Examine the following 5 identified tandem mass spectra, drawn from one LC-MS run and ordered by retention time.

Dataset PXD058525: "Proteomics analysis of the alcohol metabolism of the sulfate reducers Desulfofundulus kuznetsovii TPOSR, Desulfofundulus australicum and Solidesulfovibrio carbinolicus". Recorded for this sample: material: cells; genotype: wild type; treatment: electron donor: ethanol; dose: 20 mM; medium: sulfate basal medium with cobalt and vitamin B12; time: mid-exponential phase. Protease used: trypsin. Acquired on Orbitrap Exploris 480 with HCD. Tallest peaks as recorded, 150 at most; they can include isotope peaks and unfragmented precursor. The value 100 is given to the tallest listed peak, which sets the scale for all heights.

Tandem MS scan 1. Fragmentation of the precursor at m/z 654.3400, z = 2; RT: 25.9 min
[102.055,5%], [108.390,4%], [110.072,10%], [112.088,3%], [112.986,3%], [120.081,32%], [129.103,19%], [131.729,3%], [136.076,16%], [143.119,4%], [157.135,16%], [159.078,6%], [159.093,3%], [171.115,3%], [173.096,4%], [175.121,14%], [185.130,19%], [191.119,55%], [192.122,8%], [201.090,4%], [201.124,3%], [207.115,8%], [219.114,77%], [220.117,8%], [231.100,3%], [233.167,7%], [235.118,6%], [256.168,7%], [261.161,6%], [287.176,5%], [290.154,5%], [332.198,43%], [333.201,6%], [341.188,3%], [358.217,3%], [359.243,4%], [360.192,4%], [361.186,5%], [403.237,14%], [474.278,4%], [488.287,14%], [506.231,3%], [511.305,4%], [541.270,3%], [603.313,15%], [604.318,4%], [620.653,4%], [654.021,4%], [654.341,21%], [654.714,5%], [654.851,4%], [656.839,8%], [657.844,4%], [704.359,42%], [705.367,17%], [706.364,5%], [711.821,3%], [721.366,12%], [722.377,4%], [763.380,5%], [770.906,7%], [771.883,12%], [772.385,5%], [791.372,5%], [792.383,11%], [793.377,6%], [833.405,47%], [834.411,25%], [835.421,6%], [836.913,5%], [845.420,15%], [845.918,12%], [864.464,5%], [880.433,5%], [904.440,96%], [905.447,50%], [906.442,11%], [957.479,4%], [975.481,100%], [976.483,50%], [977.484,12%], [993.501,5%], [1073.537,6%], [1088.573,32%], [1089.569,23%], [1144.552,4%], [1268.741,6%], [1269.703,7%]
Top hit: AFLAAETDEALR via the M+1 peak - high, 99%
Elemental formula: C57H91N15O20
Matched intensity: 74%
Source protein: PTS fructose transporter subunit IIA (C3Y92_11940, A0A4P6HL22)
Neutral mass: 1306.665 Da (M+1 peak)
Peak labels: y9 (975.481); y8 (904.440); b2 (219.114); a2 (191.119); y8 iso1 (905.447); y9 iso1 (976.483); y7 (833.405); b3 (332.198); b7 (704.359); F immonium (120.081); y10 (1088.573); y7 iso1 (834.411); y10 iso1 (1089.569); internal-LA (185.130); b7 iso1 (705.367); internal-LA-CO (157.135); b6 (603.313); y1 (175.121); y4 (488.287); b4 (403.237); y9 iso2 (977.484); y8 iso2 (906.442); b2 iso1 (220.117); a2 iso1 (192.122); internal-LAA (256.168); internal-FL-CO (233.167); y7 iso2 (835.421); b3 iso1 (333.201); internal-FL (261.161); E immonium (102.055); b7 iso2 (706.364); y9-H2O (957.479); y3 (359.243); internal-AE (201.090); b5 (474.278); b6 iso1 (604.318); internal-ET (231.100); R-NH3 immonium (112.088)

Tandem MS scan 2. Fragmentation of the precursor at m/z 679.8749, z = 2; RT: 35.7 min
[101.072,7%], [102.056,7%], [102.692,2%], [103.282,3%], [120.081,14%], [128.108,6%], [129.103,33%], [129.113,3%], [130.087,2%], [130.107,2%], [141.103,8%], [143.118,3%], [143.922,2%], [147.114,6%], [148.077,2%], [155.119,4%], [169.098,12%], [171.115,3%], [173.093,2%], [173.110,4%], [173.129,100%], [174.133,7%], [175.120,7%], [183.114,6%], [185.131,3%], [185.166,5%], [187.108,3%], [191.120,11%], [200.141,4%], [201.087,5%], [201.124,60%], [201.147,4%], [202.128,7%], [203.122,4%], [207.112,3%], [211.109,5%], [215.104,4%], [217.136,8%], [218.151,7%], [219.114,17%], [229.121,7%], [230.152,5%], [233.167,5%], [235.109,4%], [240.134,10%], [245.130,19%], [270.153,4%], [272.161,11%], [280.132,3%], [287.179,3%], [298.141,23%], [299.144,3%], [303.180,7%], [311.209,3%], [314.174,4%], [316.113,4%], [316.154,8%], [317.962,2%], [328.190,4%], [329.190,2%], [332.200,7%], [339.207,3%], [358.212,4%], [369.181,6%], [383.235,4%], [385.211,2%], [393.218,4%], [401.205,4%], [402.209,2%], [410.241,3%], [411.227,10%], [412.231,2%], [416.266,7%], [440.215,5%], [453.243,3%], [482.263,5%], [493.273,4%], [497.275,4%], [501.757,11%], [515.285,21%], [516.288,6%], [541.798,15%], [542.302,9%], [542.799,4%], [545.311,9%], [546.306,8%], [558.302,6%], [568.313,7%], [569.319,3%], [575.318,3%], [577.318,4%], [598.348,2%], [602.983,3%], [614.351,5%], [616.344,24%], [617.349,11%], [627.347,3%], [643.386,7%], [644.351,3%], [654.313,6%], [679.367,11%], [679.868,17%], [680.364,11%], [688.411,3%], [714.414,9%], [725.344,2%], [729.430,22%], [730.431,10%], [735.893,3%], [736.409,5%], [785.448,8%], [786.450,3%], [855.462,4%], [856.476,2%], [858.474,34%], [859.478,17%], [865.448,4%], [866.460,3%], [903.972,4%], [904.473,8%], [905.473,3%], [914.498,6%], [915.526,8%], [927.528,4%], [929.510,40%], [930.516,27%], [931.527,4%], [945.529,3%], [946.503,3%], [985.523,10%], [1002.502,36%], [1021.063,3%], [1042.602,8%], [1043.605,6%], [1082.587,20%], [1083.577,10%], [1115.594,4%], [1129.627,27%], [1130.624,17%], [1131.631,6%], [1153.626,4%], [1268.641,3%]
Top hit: EVSLAELAELGAR via the M+1 peak - high, 99%
Elemental formula: C58H100N16O21
Matched intensity: 37%
Source protein: L-seryl-tRNA(Sec) selenium transferase (selA, A0A4P6HIS5)
Neutral mass: 1357.735 Da (M+1 peak)
Peak labels: a2 (201.124); y9 (929.510); y8 (858.474); y11 (1129.627); y9 iso1 (930.516); y6 (616.344); b3-H2O (298.141); y7 (729.430); y8 iso1 (859.478); y11 iso1 (1130.624); y6 iso1 (617.349); internal-SLA (272.161); y7 iso1 (730.431); b4-H2O (411.227); y5 (545.311); y10 (1042.602); b3 (316.154); a1 (102.056); y4 (416.266); y1 (175.120); b2 (229.121); a2 iso1 (202.128); y3 (303.180); y11 iso2 (1131.631); y10 iso1 (1043.605); b2-H2O (211.109); b5-H2O (482.263); internal-LAE (314.174); internal-SLAE (401.205); y9 iso2 (931.527); b3-H2O iso1 (299.144); R immonium (129.113); internal-SLAE iso1 (402.209); internal-AELA (385.211); b4-H2O iso1 (412.231)

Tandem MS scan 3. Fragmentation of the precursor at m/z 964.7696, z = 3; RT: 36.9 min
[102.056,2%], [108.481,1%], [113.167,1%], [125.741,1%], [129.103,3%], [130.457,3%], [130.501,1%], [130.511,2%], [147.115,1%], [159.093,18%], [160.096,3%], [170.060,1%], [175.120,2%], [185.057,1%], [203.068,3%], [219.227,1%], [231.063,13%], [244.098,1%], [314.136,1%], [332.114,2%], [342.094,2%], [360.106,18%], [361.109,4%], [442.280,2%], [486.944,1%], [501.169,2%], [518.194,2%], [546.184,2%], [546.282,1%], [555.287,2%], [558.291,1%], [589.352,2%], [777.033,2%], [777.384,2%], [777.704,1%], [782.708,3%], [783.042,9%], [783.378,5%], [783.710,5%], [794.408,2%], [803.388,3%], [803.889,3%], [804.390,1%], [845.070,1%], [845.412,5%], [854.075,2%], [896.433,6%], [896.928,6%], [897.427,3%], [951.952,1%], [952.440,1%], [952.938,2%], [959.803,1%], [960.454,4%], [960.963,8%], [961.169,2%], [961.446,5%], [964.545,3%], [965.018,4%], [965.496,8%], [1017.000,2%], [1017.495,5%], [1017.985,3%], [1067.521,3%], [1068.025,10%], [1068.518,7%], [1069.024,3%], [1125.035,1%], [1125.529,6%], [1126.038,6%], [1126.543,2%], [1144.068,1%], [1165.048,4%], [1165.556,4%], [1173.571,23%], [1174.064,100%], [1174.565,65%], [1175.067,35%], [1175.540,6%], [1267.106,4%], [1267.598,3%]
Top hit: DDEWPDTLQWQEEESREEFPGLR via the M+1 peak - fairly high, 90%; DDEWPDTLQ(+0.98)WQEEESREEFPGLR - very low, 5%
Elemental formula: C126H179N33O46
Matched intensity: 79%
Source protein: (Fe-S)-binding protein (C3Y92_01880, A0A4P6HGJ0)
Neutral mass: 2891.287 Da (M+1 peak)
Peak labels (best match): y19++ iso1 (1174.064); y19++ iso2 (1174.565); y19++ iso3 (1175.067); y19++ (1173.571); b3 (360.106); W immonium (159.093); b2 (231.063); y17++ iso1 (1068.025); y15++ iso1 (960.963); y17++ iso2 (1068.518); y18++ iso1 (1125.529); y18++ iso2 (1126.038); y14++ iso1 (896.928); y14++ (896.433); y16++ iso1 (1017.495); y19-NH3++ iso1 (1165.556); b3 iso1 (361.109); y15++ (960.454); y19-NH3++ (1165.048); W immonium iso1 (160.096); y17++ (1067.521); y14++ iso2 (897.427); y13++ (803.388); a2 (203.068); y13++ iso1 (803.889); y17++ iso3 (1069.024); b4 (546.184); a4 (518.194); y1 (175.120); y16++ (1017.000); y18++ iso3 (1126.543); y5 (589.352); a3 (332.114); y4 (442.280); b3-H2O (342.094); E immonium (102.056); y18++ (1125.035); y15-NH3++ (951.952); y13++ iso2 (804.390); internal-PDT (314.136)

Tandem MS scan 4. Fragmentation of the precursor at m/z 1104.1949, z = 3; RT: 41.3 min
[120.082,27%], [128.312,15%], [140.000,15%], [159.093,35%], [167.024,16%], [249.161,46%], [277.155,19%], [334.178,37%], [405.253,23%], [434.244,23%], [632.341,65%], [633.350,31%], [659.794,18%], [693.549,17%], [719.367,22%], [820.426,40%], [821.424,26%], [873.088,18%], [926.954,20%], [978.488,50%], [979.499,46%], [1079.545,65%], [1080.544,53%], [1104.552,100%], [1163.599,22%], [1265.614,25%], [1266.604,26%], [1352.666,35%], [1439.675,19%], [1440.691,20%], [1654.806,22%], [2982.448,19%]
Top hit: IYGVFFANHNFTGWNTSSWTSATSPTTWK via the M+2 peak - fairly high, 85%; other - very low, 15%
Elemental formula: C155H210N38O44
Matched intensity: 68%
Source protein: Outer membrane homotrimeric porin (C3Y92_13650, A0A4P6I2X6)
Neutral mass: 3309.563 Da (M+2 peak)
Peak labels: y5 (632.341); y10 (1079.545); y10 iso1 (1080.544); y9 (978.488); a2 (249.161); y9 iso1 (979.499); y7 (820.426); b3 (334.178); y12 (1352.666); W immonium (159.093); y5 iso1 (633.350); F immonium (120.082); y7 iso1 (821.424); y11 (1265.614); y3 (434.244); y6 (719.367); b14 (1654.806); y13 (1439.675); b2 (277.155)

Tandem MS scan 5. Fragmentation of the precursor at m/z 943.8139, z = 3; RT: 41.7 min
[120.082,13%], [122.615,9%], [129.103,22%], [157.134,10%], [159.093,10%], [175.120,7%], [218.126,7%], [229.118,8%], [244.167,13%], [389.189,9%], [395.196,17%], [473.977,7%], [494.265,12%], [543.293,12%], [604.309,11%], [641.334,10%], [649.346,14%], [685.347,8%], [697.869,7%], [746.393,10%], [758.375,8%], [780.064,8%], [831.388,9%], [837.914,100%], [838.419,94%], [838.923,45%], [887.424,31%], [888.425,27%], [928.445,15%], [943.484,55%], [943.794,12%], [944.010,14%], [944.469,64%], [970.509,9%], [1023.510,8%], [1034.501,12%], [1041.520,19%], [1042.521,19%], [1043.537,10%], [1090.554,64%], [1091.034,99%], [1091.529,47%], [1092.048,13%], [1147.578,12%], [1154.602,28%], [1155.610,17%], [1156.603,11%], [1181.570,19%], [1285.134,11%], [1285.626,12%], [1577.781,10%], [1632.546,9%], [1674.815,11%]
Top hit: DAAAKDDAGLLIPPEAVFFPADAGDVSR via the M+1 peak - fairly high, 90%
Elemental formula: C126H194N32O42
Matched intensity: 52%
Source protein: FAD/FMN-containing dehydrogenase (C3Y92_06635, A0A4P6HIN6)
Neutral mass: 2828.420 Da (M+1 peak)
Peak labels: y16++ (837.914); y16++ iso1 (838.419); precursor+++ (943.484); y16++ iso2 (838.923); y9 (887.424); b12 (1154.602); y9 iso1 (888.425); b11 (1041.520); y11 (1181.570); b11 iso1 (1042.521); b12 iso1 (1155.610); internal-PPEA (395.196); b10 (928.445); F immonium (120.082); y10 (1034.501); internal-PPEAV (494.265); y6 (604.309); b12 iso2 (1156.603); y16 (1674.815); y15 (1577.781); internal-PPEAVF (641.334); b11-H2O (1023.510); y1 (175.120)